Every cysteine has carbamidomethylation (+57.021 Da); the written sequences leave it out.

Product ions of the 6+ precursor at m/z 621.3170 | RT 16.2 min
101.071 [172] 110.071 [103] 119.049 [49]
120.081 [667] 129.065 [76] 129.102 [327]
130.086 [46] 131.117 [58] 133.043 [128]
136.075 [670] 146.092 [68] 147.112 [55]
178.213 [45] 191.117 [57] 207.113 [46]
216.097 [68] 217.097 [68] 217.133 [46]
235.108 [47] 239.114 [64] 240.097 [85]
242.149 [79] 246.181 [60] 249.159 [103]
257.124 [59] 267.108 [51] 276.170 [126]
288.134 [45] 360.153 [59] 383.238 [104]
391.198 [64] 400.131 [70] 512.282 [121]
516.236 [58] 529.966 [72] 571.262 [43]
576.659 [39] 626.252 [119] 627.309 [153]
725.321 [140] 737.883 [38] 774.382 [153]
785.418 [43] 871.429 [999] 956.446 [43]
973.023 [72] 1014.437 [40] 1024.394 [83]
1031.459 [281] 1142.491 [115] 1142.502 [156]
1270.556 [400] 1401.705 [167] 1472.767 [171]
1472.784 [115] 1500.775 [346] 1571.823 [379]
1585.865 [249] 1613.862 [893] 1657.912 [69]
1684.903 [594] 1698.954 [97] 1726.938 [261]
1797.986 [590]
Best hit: FKDLGEEHFKGLVLIAFSQYLQQCPFDEHVK, 99%
PTMs: only the fixed ones
Error: -0.5 ppm
Bond coverage: 17 of 30
Observed mass: 3721.858 Da
Residues whose order the peaks leave open: F1-K2, L4-H8, F9-L12, S18-Q23
Fragment ions: {"Q immonium": 101.07, "H immonium": 110.07, "F immonium": 120.08, "y1-18": 129.10, "y1-17": 130.09, "C(cam) immonium": 133.04, "Y immonium": 136.08, "y1": 147.11, "internal FS-28": 207.11, "internal SQ": 216.10, "internal FS-18": 217.10, "internal FS": 235.11, "internal EH-28": 239.11, "internal LQ": 242.15, "y2": 246.18, "internal QQ": 257.12, "internal EH": 267.11, "b2": 276.17, "internal PFD": 360.15, "y3": 383.24, "b3": 391.20, "y4": 512.28, "y8^2": 516.24, "y9-18^2": 571.26, "internal PFDEH": 626.25, "y5": 627.31, "internal PFDEHV": 725.32, "y6": 774.38, "y7": 871.43, "b8": 956.45, "b17^2": 973.02, "y8-17": 1014.44, "y8": 1031.46, "y9-17": 1142.49, "y10-17": 1270.56, "b12": 1401.71, "a13": 1472.78, "b13": 1500.78, "a14": 1585.87, "b14": 1613.86, "a15": 1698.95, "b15": 1726.94, "b16": 1797.99}

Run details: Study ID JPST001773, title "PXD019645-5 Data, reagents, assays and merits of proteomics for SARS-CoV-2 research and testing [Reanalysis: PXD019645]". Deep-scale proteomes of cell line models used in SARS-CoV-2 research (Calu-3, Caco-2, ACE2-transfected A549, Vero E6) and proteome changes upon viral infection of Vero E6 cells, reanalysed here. The digesting enzyme was trypsin. The instrument was Orbitrap Fusion Lumos.